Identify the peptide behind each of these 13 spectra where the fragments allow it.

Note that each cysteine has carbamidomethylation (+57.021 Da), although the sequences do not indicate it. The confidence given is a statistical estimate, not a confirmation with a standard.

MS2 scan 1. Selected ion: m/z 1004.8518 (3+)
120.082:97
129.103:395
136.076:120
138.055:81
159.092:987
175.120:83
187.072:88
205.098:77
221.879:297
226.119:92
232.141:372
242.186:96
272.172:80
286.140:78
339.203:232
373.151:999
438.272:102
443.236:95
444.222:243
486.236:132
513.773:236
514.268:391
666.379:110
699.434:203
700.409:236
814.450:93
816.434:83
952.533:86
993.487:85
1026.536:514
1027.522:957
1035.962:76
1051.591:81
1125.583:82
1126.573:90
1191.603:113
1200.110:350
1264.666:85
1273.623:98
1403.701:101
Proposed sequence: GEWIKPGAIVIDCGINYVPDDKKPN[Deamidated]GR - firm, 98%
Calculated monoisotopic mass: 3011.5175 Da
Error: +5.3 ppm
Bond coverage: 12 of 26
Peaks accounted for:
120.082:97 [?]
129.103:395 [?]
136.076:120 [immonium Y]
138.055:81 [?]
159.092:987 [immonium W]
175.120:83 [y1]
187.072:88 [b2]
205.098:77 [?]
221.879:297 [?]
226.119:92 [PGA internal]
232.141:372 [y2]
242.186:96 [IK internal]
272.172:80 [?]
286.140:78 [?]
339.203:232 [PGAI internal]
373.151:999 [b3]
438.272:102 [PGAIV internal]
443.236:95 [?]
444.222:243 [y4]
486.236:132 [b4]
513.773:236 [?]
514.268:391 [y9 2+]
666.379:110 [?]
699.434:203 [?]
700.409:236 [y6]
814.450:93 [?]
816.434:83 [?]
952.533:86 [b9]
993.487:85 [?]
1026.536:514 [?]
1027.522:957 [y9]
1035.962:76 [?]
1051.591:81 [b10]
1125.583:82 [?]
1126.573:90 [?]
1191.603:113 [y22-NH3 2+]
1200.110:350 [y22 2+]
1264.666:85 [?]
1273.623:98 [?]
1403.701:101 [y12]

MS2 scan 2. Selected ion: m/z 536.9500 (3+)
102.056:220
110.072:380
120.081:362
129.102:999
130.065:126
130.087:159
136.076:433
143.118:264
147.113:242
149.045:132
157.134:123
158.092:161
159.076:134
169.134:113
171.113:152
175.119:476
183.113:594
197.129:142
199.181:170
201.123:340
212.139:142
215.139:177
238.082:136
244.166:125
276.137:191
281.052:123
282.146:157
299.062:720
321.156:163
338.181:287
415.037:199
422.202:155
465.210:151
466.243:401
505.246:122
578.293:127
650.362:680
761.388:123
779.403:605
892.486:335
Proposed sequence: Q[Deamidated]VAGTMKLELAQYR - fair, 80%; or QVAGTMKLELAQYR with an M+1 precursor - speculative, 5%
Peaks accounted for (top candidate):
102.056:220 [a1]
110.072:380 [?]
120.081:362 [?]
129.102:999 [?]
130.065:126 [?]
130.087:159 [?]
136.076:433 [immonium Y]
143.118:264 [VA-CO internal]
147.113:242 [?]
149.045:132 [?]
157.134:123 [?]
158.092:161 [y1-NH3]
159.076:134 [GT internal]
169.134:113 [?]
171.113:152 [VA internal]
175.119:476 [y1]
183.113:594 [?]
197.129:142 [?]
199.181:170 [?]
201.123:340 [a2]
212.139:142 [?]
215.139:177 [?]
238.082:136 [?]
244.166:125 [?]
276.137:191 [?]
281.052:123 [?]
282.146:157 [b3-H2O]
299.062:720 [?]
321.156:163 [y2-NH3]
338.181:287 [y2]
415.037:199 [?]
422.202:155 [?]
465.210:151 [?]
466.243:401 [y3]
505.246:122 [?]
578.293:127 [?]
650.362:680 [y5]
761.388:123 [y6-H2O]
779.403:605 [y6]
892.486:335 [y7]

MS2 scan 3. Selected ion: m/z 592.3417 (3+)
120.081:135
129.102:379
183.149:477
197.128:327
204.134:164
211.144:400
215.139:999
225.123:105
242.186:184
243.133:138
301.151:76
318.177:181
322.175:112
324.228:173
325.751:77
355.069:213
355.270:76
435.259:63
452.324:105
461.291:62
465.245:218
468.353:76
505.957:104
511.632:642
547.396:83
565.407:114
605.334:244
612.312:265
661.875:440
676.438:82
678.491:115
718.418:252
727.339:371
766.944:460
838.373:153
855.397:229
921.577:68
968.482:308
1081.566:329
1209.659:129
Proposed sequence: IPKVQKLLQDFFNGK - firm, 99%
Calculated monoisotopic mass: 1774.0141 Da
Error: -6.1 ppm
Bond coverage: 10 of 14
Peaks accounted for:
120.081:135 [immonium F]
129.102:379 [y1-H2O]
183.149:477 [a2]
197.128:327 [?]
204.134:164 [y2]
211.144:400 [b2]
215.139:999 [?]
225.123:105 [?]
242.186:184 [KL internal]
243.133:138 [?]
301.151:76 [y3-NH3]
318.177:181 [y3]
322.175:112 [?]
324.228:173 [?]
325.751:77 [?]
355.069:213 [?]
355.270:76 [KLL internal]
435.259:63 [?]
452.324:105 [?]
461.291:62 [?]
465.245:218 [y4]
468.353:76 [?]
505.957:104 [?]
511.632:642 [?]
547.396:83 [?]
565.407:114 [?]
605.334:244 [y10 2+]
612.312:265 [y5]
661.875:440 [?]
676.438:82 [?]
678.491:115 [?]
718.418:252 [?]
727.339:371 [y6]
766.944:460 [?]
838.373:153 [y7-NH3]
855.397:229 [y7]
921.577:68 [?]
968.482:308 [y8]
1081.566:329 [y9]
1209.659:129 [y10]

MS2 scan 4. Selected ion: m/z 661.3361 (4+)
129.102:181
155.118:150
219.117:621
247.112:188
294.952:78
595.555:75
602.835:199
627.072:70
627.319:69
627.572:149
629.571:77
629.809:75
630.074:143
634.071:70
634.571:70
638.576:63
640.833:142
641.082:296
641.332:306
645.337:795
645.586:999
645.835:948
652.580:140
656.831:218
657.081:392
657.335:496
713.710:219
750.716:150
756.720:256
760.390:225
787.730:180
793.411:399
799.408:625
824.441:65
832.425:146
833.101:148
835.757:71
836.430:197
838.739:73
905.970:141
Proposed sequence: M[Oxidation]VQEAEKYKAEDEKQRDKVSSK - good, 90%
Calculated monoisotopic mass: 2641.3017 Da
Error: +5.1 ppm
Bond coverage: 8 of 21
Peaks accounted for:
129.102:181 [y1-H2O]
155.118:150 [?]
219.117:621 [a2]
247.112:188 [b2]
294.952:78 [?]
595.555:75 [?]
602.835:199 [y10 2+]
627.072:70 [?]
627.319:69 [?]
627.572:149 [?]
629.571:77 [?]
629.809:75 [?]
630.074:143 [?]
634.071:70 [?]
634.571:70 [?]
638.576:63 [?]
640.833:142 [?]
641.082:296 [?]
641.332:306 [?]
645.337:795 [prec-CH4SO 4+]
645.586:999 [prec-CH4SO 4+ isotope]
645.835:948 [prec-CH4SO 4+ 2nd isotope]
652.580:140 [?]
656.831:218 [prec-H2O 4+]
657.081:392 [prec-NH3 4+]
657.335:496 [prec-NH3 4+ isotope]
713.710:219 [y18 3+]
750.716:150 [?]
756.720:256 [y19 3+]
760.390:225 [y13 2+]
787.730:180 [?]
793.411:399 [?]
799.408:625 [y20 3+]
824.441:65 [y14 2+]
832.425:146 [y21 3+]
833.101:148 [?]
835.757:71 [?]
836.430:197 [?]
838.739:73 [?]
905.970:141 [y15 2+]

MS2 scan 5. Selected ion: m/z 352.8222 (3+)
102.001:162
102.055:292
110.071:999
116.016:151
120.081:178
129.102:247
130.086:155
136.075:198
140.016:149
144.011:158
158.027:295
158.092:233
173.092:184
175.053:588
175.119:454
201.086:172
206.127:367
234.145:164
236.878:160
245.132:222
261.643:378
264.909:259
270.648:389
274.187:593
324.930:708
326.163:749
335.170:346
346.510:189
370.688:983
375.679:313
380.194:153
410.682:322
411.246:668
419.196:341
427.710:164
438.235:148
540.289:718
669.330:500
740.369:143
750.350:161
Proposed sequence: [Acetyl]-CNAEEHVR - firm, 99%
Calculated monoisotopic mass: 1055.4454 Da
Error: -0.6 ppm
Bond coverage: 7 of 7
Peaks accounted for:
102.001:162 [?]
102.055:292 [immonium E]
110.071:999 [immonium H]
116.016:151 [?]
120.081:178 [?]
129.102:247 [?]
130.086:155 [?]
136.075:198 [?]
140.016:149 [?]
144.011:158 [?]
158.027:295 [?]
158.092:233 [y1-NH3]
173.092:184 [AE-CO internal]
175.053:588 [a1]
175.119:454 [y1]
201.086:172 [AE internal]
206.127:367 [y3 2+]
234.145:164 [?]
236.878:160 [?]
245.132:222 [?]
261.643:378 [y4-H2O 2+]
264.909:259 [?]
270.648:389 [y4 2+]
274.187:593 [y2]
324.930:708 [?]
326.163:749 [y5-H2O 2+]
335.170:346 [y5 2+]
346.510:189 [?]
370.688:983 [y6 2+]
375.679:313 [?]
380.194:153 [?]
410.682:322 [?]
411.246:668 [y3]
419.196:341 [y7-NH3 2+]
427.710:164 [y7 2+]
438.235:148 [?]
540.289:718 [y4]
669.330:500 [y5]
740.369:143 [y6]
750.350:161 [?]

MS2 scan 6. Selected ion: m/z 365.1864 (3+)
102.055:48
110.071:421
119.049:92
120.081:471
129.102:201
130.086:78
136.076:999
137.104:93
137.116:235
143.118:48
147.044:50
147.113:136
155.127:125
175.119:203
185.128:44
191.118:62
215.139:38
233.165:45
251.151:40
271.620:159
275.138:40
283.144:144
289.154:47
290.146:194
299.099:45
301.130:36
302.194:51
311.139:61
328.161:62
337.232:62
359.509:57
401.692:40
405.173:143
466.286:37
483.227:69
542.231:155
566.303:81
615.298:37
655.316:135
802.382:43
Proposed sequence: KYFLHDDR - firm, 99%
Calculated monoisotopic mass: 1092.5352 Da
Error: +1.9 ppm
Bond coverage: 7 of 7
Peaks accounted for:
102.055:48 [?]
110.071:421 [immonium H]
119.049:92 [?]
120.081:471 [immonium F]
129.102:201 [?]
130.086:78 [?]
136.076:999 [immonium Y]
137.104:93 [?]
137.116:235 [?]
143.118:48 [?]
147.044:50 [?]
147.113:136 [?]
155.127:125 [?]
175.119:203 [y1]
185.128:44 [?]
191.118:62 [?]
215.139:38 [?]
233.165:45 [?]
251.151:40 [LH internal]
271.620:159 [y4 2+]
275.138:40 [b2-NH3]
283.144:144 [YF-CO internal]
289.154:47 [?]
290.146:194 [y2]
299.099:45 [?]
301.130:36 [?]
302.194:51 [?]
311.139:61 [YF internal]
328.161:62 [y5 2+]
337.232:62 [?]
359.509:57 [prec-NH3 3+]
401.692:40 [y6 2+]
405.173:143 [y3]
466.286:37 [?]
483.227:69 [y7 2+]
542.231:155 [y4]
566.303:81 [?]
615.298:37 [?]
655.316:135 [y5]
802.382:43 [y6]

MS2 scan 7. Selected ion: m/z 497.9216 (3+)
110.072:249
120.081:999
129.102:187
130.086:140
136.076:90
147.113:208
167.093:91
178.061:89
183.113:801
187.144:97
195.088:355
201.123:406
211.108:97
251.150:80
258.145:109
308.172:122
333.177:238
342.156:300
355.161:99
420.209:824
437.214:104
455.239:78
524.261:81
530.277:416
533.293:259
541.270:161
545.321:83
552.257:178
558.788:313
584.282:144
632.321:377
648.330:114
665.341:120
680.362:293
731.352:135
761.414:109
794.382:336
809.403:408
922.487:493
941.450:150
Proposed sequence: Q[Deamidated]VFGHLEFLSGEK - firm, 99%
Calculated monoisotopic mass: 1490.7405 Da
Error: +1.6 ppm
Bond coverage: 10 of 12
Peaks accounted for:
110.072:249 [immonium H]
120.081:999 [immonium F]
129.102:187 [y1-H2O]
130.086:140 [y1-NH3]
136.076:90 [?]
147.113:208 [y1]
167.093:91 [y3 2+]
178.061:89 [?]
183.113:801 [?]
187.144:97 [?]
195.088:355 [GH internal]
201.123:406 [a2]
211.108:97 [b2-H2O]
251.150:80 [HL internal]
258.145:109 [y2-H2O]
308.172:122 [GHL internal]
333.177:238 [y3]
342.156:300 [FGH internal]
355.161:99 [?]
420.209:824 [y4]
437.214:104 [GHLE internal]
455.239:78 [FGHL internal]
524.261:81 [?]
530.277:416 [y9 2+]
533.293:259 [y5]
541.270:161 [?]
545.321:83 [?]
552.257:178 [b5-H2O]
558.788:313 [y10 2+]
584.282:144 [?]
632.321:377 [y11 2+]
648.330:114 [?]
665.341:120 [b6-H2O]
680.362:293 [y6]
731.352:135 [?]
761.414:109 [?]
794.382:336 [b7-H2O]
809.403:408 [y7]
922.487:493 [y8]
941.450:150 [b8-H2O]

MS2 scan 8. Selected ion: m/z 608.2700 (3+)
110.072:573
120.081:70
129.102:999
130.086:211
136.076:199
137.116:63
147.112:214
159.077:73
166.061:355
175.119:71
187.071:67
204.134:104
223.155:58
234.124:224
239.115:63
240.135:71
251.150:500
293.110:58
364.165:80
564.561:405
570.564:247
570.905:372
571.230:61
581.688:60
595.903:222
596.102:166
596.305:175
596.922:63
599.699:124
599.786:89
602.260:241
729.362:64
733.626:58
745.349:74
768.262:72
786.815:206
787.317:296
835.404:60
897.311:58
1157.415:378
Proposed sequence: IHTGERPYECSECGK - good, 85%; or anything else - speculative, 15%
Calculated monoisotopic mass: 1821.7774 Da
Error: +5.9 ppm
Bond coverage: 4 of 14
Peaks accounted for:
110.072:573 [immonium H]
120.081:70 [?]
129.102:999 [y1-H2O]
130.086:211 [y1-NH3]
136.076:199 [immonium Y]
137.116:63 [?]
147.112:214 [y1]
159.077:73 [?]
166.061:355 [?]
175.119:71 [?]
187.071:67 [?]
204.134:104 [y2]
223.155:58 [a2]
234.124:224 [?]
239.115:63 [?]
240.135:71 [?]
251.150:500 [b2]
293.110:58 [?]
364.165:80 [y3]
564.561:405 [?]
570.564:247 [?]
570.905:372 [?]
571.230:61 [?]
581.688:60 [?]
595.903:222 [?]
596.102:166 [?]
596.305:175 [?]
596.922:63 [?]
599.699:124 [?]
599.786:89 [?]
602.260:241 [prec-H2O 3+]
729.362:64 [?]
733.626:58 [?]
745.349:74 [?]
768.262:72 [?]
786.815:206 [?]
787.317:296 [?]
835.404:60 [?]
897.311:58 [?]
1157.415:378 [?]

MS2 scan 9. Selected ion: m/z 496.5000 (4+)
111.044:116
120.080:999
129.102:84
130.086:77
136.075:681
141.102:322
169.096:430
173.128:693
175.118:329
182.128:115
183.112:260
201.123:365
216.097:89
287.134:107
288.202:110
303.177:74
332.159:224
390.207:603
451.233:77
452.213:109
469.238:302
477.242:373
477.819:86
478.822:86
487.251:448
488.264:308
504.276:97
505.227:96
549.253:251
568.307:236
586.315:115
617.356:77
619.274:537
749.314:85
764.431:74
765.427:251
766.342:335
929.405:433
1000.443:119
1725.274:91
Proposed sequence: TVTNAVVTVPAYFNDSQR with an M+1 precursor - good, 90%
Calculated monoisotopic mass: 1980.9905 Da
Bond coverage: 12 of 17
Peaks accounted for:
111.044:116 [?]
120.080:999 [immonium F]
129.102:84 [?]
130.086:77 [?]
136.075:681 [immonium Y]
141.102:322 [PA-CO internal]
169.096:430 [PA internal]
173.128:693 [a2]
175.118:329 [y1]
182.128:115 [?]
183.112:260 [b2-H2O]
201.123:365 [b2]
216.097:89 [TN internal]
287.134:107 [TNA internal]
288.202:110 [?]
303.177:74 [y2]
332.159:224 [PAY internal]
390.207:603 [y3]
451.233:77 [?]
452.213:109 [?]
469.238:302 [b5-H2O]
477.242:373 [?]
477.819:86 [?]
478.822:86 [?]
487.251:448 [b5]
488.264:308 [?]
504.276:97 [?]
505.227:96 [y4]
549.253:251 [y9 2+]
568.307:236 [b6-H2O]
586.315:115 [b6]
617.356:77 [?]
619.274:537 [y5]
749.314:85 [y6-NH3]
764.431:74 [?]
765.427:251 [?]
766.342:335 [y6]
929.405:433 [y7]
1000.443:119 [y8]
1725.274:91 [?]

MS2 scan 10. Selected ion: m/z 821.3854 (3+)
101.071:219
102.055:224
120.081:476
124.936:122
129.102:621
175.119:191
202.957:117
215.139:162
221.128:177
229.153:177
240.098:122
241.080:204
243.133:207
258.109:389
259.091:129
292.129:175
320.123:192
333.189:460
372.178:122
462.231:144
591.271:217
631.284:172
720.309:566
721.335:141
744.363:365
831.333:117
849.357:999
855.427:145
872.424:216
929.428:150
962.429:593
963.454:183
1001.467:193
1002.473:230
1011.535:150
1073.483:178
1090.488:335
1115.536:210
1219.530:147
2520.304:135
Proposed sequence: KMQQN[Deamidated]IQELEEQLEEEESAR - tentative, 50%; or KMQQ[Deamidated]NIQELEEQLEEEESAR - speculative, 25%; or KMQ[Deamidated]QNIQELEEQLEEEESAR - speculative, 25%
Peaks accounted for (top candidate):
101.071:219 [immonium Q]
102.055:224 [immonium E]
120.081:476 [?]
124.936:122 [?]
129.102:621 [?]
175.119:191 [y1]
202.957:117 [?]
215.139:162 [EL-CO internal]
221.128:177 [?]
229.153:177 [?]
240.098:122 [QE-H2O internal]
241.080:204 [EE-H2O internal]
243.133:207 [EL internal]
258.109:389 [QE internal]
259.091:129 [EE internal]
292.129:175 [?]
320.123:192 [?]
333.189:460 [y3]
372.178:122 [?]
462.231:144 [y4]
591.271:217 [y5]
631.284:172 [b5]
720.309:566 [y6]
721.335:141 [?]
744.363:365 [b6]
831.333:117 [y7-H2O]
849.357:999 [y7]
855.427:145 [?]
872.424:216 [b7]
929.428:150 [?]
962.429:593 [y8]
963.454:183 [?]
1001.467:193 [b8]
1002.473:230 [b8 isotope]
1011.535:150 [?]
1073.483:178 [y9-NH3]
1090.488:335 [y9]
1115.536:210 [?]
1219.530:147 [y10]
2520.304:135 [?]

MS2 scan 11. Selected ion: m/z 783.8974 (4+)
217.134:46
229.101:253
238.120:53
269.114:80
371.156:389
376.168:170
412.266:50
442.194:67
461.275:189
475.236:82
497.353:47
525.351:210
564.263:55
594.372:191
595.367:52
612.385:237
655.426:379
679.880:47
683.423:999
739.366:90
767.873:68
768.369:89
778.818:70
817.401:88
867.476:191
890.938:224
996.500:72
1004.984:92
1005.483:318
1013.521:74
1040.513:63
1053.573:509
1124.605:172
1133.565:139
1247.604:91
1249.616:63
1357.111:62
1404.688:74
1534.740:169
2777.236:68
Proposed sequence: [Carbamyl]-RVIISAPSADAPMFVMGVNHEKYDNSLK - firm, 99%
Calculated monoisotopic mass: 3131.5532 Da
Error: +2.3 ppm
Bond coverage: 14 of 27
Peaks accounted for:
217.134:46 [?]
229.101:253 [PM internal]
238.120:53 [?]
269.114:80 [?]
371.156:389 [PSAD internal]
376.168:170 [PMF internal]
412.266:50 [b3]
442.194:67 [PSADA internal]
461.275:189 [y4]
475.236:82 [PMFV internal]
497.353:47 [?]
525.351:210 [b4]
564.263:55 [?]
594.372:191 [b5-H2O]
595.367:52 [b5-NH3]
612.385:237 [b5]
655.426:379 [a6]
679.880:47 [?]
683.423:999 [b6]
739.366:90 [y6]
767.873:68 [y13 2+]
768.369:89 [y13 2+ isotope]
778.818:70 [?]
817.401:88 [y14 2+]
867.476:191 [?]
890.938:224 [y15 2+]
996.500:72 [y8]
1004.984:92 [y17 2+]
1005.483:318 [?]
1013.521:74 [?]
1040.513:63 [y18 2+]
1053.573:509 [b10]
1124.605:172 [b11]
1133.565:139 [y9]
1247.604:91 [y10]
1249.616:63 [?]
1357.111:62 [?]
1404.688:74 [?]
1534.740:169 [y13]
2777.236:68 [?]

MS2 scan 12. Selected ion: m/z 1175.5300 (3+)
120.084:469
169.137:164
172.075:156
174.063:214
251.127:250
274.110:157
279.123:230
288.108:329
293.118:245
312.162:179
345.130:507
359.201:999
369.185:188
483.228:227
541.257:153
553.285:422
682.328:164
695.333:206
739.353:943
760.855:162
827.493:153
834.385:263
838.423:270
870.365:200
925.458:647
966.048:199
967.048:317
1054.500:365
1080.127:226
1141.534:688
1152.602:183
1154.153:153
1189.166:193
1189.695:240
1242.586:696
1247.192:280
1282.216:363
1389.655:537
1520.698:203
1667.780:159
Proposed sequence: MNGQLNGFHEAFIEEGTFLFTSESVGEGHPDK - tentative, 60%; or anything else - tentative, 40%
Peaks accounted for:
120.084:469 [?]
169.137:164 [?]
172.075:156 [?]
174.063:214 [?]
251.127:250 [?]
274.110:157 [?]
279.123:230 [?]
288.108:329 [?]
293.118:245 [?]
312.162:179 [?]
345.130:507 [?]
359.201:999 [?]
369.185:188 [?]
483.228:227 [?]
541.257:153 [?]
553.285:422 [?]
682.328:164 [y6]
695.333:206 [?]
739.353:943 [?]
760.855:162 [?]
827.493:153 [?]
834.385:263 [?]
838.423:270 [?]
870.365:200 [?]
925.458:647 [?]
966.048:199 [?]
967.048:317 [?]
1054.500:365 [y10]
1080.127:226 [?]
1141.534:688 [y11]
1152.602:183 [?]
1154.153:153 [?]
1189.166:193 [?]
1189.695:240 [?]
1242.586:696 [?]
1247.192:280 [?]
1282.216:363 [?]
1389.655:537 [y13]
1520.698:203 [?]
1667.780:159 [?]

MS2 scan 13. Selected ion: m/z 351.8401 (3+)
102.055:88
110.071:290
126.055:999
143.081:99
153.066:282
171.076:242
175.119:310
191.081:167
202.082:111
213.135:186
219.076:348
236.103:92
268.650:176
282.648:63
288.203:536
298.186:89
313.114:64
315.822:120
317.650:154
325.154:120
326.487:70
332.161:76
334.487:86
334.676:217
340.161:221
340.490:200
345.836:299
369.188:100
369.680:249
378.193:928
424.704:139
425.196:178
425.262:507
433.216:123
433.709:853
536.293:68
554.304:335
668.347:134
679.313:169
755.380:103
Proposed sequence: [Acetyl]-QQSNEHLR - firm, 99%
Calculated monoisotopic mass: 1052.4999 Da
Error: -1.4 ppm
Bond coverage: 7 of 7
Peaks accounted for:
102.055:88 [immonium E]
110.071:290 [immonium H]
126.055:999 [?]
143.081:99 [a1]
153.066:282 [?]
171.076:242 [b1]
175.119:310 [y1]
191.081:167 [?]
202.082:111 [SN internal]
213.135:186 [y3 2+]
219.076:348 [?]
236.103:92 [?]
268.650:176 [y4-H2O 2+]
282.648:63 [?]
288.203:536 [y2]
298.186:89 [?]
313.114:64 [?]
315.822:120 [?]
317.650:154 [?]
325.154:120 [?]
326.487:70 [?]
332.161:76 [?]
334.487:86 [?]
334.676:217 [y5 2+]
340.161:221 [?]
340.490:200 [?]
345.836:299 [prec-H2O 3+]
369.188:100 [y6-H2O 2+]
369.680:249 [y6-NH3 2+]
378.193:928 [y6 2+]
424.704:139 [?]
425.196:178 [?]
425.262:507 [y3]
433.216:123 [y7-H2O 2+]
433.709:853 [y7-NH3 2+]
536.293:68 [y4-H2O]
554.304:335 [y4]
668.347:134 [y5]
679.313:169 [?]
755.380:103 [y6]

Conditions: Sample source (organism): Homo sapiens. Proteins were proteolysed with trypsin. How were the ions fragmented? By HCD.